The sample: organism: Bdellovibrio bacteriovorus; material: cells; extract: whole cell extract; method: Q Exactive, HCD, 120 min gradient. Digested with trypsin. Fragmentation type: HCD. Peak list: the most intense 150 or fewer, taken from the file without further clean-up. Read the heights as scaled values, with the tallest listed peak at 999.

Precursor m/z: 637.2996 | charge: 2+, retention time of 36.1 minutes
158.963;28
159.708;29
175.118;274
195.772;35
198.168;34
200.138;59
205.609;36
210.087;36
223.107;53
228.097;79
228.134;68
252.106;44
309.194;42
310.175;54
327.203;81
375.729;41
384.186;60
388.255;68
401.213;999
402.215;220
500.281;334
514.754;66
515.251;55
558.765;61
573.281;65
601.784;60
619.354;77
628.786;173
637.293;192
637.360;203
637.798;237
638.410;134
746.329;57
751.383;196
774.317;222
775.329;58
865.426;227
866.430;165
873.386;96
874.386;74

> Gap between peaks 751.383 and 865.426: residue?
The observed gap, 114.043, agrees with the residue mass of asparagine (N), 114.043.

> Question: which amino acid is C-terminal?
R, arginine.

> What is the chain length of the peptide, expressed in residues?
Its length is 11 residues.

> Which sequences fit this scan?
ASSYNNHVPER
P(correct): 99%

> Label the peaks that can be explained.
175.12 y1, 228.10 b3-H2O, 384.19 y3-NH3, 401.21 y3, 402.22 y3 isotope, 500.28 y4, 514.75 y8^2, 515.25 y8^2 isotope, 601.78 y10^2, 628.79 precursor-NH3^2, 751.38 y6, 774.32 b7, 865.43 y7, 866.43 y7 isotope, 873.39 b8, 874.39 b8 isotope

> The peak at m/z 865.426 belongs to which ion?
The ion y7 accounts for m/z 865.426: the last 7 residues (NNHVPER), charge 1+.

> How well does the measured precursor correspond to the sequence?
Calc. m/z 637.2996, error -0.1 ppm.

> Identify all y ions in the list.
y1, y3, y4, y6, y7, y8 and y10.